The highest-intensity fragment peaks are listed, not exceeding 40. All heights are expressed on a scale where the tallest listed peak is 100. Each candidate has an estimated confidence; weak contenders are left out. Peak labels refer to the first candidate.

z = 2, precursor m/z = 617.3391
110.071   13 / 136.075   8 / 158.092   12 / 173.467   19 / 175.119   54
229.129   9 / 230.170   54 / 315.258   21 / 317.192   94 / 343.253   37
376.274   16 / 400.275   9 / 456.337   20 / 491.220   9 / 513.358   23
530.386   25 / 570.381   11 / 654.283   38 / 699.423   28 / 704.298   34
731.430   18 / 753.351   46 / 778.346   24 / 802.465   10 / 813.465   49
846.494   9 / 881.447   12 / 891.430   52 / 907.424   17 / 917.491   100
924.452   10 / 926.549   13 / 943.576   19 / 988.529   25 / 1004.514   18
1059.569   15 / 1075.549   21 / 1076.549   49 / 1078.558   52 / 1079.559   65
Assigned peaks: y1 +R = 175.12, y3 +AA = 317.19, y7 = 778.35, y8 +L = 891.43, b1 +[TMT6plex]-I = 343.25, b2 +L = 456.34, b3 +G = 513.36, b4 +W[Dioxidation] = 731.43, b5 +A = 802.47, b6 +D = 917.49, b7 +A = 988.53, b8 +A = 1059.57, y1-NH3 = 158.09, y2-NH3 = 229.13, y6-NH3 = 704.30, a1 = 315.26, cleaved tag = 230.17
Best candidate: [TMT6plex]-ILGW[Dioxidation]ADAAR
P(correct): 0.90
Modifications: a TMT 6/10/11-plex tag on the N-terminus and dioxidation on W4
Calculated monoisotopic mass: 1232.6716 Da
Intensity explained: 52%
Bond coverage: 8 of 8
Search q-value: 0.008
Taxon: Chaetomium thermophilum
Measured neutral mass: 1232.664 Da
Order taken from the database: none

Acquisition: Source organism: Thermochaetoides thermophila. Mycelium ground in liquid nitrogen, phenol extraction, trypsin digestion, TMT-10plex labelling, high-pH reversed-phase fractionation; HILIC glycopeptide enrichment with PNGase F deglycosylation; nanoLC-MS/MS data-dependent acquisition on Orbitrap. Experimental condition: strain: CGMCC 3.17990; material: mycelium; medium: CCM medium; time: 3 days growth; temperature: 30, 50 and 55 °C mixed in one TMT set; fraction: 2. The proteins had been digested by trypsin. Instrument: Q Exactive Plus, HCD.